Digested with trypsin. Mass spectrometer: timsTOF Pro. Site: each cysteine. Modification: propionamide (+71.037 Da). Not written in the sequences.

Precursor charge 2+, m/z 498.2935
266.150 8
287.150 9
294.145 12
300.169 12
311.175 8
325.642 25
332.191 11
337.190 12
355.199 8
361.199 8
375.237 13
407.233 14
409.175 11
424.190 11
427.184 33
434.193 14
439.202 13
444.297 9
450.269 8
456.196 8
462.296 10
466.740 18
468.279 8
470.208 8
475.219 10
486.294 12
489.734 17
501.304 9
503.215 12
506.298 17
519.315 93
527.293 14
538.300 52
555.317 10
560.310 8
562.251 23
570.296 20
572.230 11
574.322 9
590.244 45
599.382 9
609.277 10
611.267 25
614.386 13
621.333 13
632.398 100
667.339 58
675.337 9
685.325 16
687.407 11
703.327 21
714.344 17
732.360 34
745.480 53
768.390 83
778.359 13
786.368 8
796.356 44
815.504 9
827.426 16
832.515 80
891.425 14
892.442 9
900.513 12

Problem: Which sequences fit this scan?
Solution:
  YSILGTTLK 99%

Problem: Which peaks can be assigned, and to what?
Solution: 462.30 = y4+, 519.32 = y5+, 632.40 = y6+, 745.48 = y7+, 832.52 = y8+, 501.30 = y5-H2O+, 614.39 = y6-H2O+